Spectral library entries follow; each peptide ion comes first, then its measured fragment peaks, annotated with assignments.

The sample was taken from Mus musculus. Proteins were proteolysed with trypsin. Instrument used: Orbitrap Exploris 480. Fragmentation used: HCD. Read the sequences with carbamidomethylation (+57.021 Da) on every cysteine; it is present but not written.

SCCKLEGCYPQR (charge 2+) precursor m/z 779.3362
129.102	33	?
133.043	28	imm(C(cam))
147.112	12	?
175.119	16	y1
217.081	10	?
245.076	14	?
248.070	31	b2
276.156	21	?
289.134	41	int. CK
317.090	14	?
400.231	39	y3
408.101	22	b3
518.279	8	?
536.195	12	b4
563.290	18	y4
575.784	19	y9^2
631.262	13	b5-H2O
649.278	30	b5
655.805	37	y10^2
656.298	10	?
657.290	23	?
706.269	11	?
712.807	10	?
715.277	21	?
717.811	10	?
721.807	25	?
723.322	8	y5
726.350	10	?
735.816	16	y11^2
770.317	53	precursor-H2O^2
781.357	22	?
909.390	98	y7
912.274	8	?
1022.472	100	y8
1150.570	28	y9
1153.459	9	?
1159.411	8	?
1282.504	24	?
1310.597	31	y10
1411.528	14	?
Chance of being right: 99%

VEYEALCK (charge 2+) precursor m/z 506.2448
110.071	14	?
120.081	13	?
129.102	51	y1-H2O
130.086	27	y1-NH3
133.043	13	imm(C(cam))
136.076	42	imm(Y)
147.113	54	y1
159.077	11	?
159.092	48	?
170.060	14	?
171.150	15	?
175.120	22	?
201.123	96	a2
229.119	50	b2
246.128	24	?
247.075	20	?
258.145	14	?
260.197	83	?
284.103	16	?
293.114	14	int. EY
301.127	10	?
307.144	52	y2
360.160	12	?
375.224	14	?
420.230	17	y3
488.253	10	?
491.266	36	y4
497.779	16	?
620.307	28	y5
622.298	12	?
682.360	15	?
710.323	12	?
717.353	12	?
736.385	17	?
751.415	11	?
753.403	20	?
783.373	100	y6
812.388	11	?
824.366	20	?
912.414	38	y7
Chance of being right: 99%